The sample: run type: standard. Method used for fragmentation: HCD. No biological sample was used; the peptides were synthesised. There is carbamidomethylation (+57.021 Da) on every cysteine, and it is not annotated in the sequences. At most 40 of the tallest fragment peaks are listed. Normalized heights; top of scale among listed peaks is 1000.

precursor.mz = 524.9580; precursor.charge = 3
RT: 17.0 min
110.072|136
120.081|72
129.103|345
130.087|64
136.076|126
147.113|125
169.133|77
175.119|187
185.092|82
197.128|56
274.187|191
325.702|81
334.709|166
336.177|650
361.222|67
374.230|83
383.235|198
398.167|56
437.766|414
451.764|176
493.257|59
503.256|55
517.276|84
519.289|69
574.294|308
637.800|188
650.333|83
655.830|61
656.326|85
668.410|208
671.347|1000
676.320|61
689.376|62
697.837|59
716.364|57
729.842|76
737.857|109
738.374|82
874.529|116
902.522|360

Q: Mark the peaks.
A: 110.07 Imm-H, 169.13 a2, 175.12 y1, 197.13 b2, 274.19 y2, 325.70 b6-H2O 2+, 334.71 b6 2+, 336.18 y6 2+, 374.23 b7-H2O 2+, 383.24 b7 2+, 398.17 PGNE internal, 451.76 b8 2+, 517.28 y4, 574.29 y5, 668.41 b6, 671.35 y6, 874.53 a8, 902.52 b8

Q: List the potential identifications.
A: {"PVTRITPHPGNEVR": "confident"}

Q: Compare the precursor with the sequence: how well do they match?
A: Calculated m/z: 524.9584; error: -0.7 ppm.

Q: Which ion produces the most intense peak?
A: The peak at m/z 671.347 is the ion y6, which here means the last 6 residues (PGNEVR), charge 1+.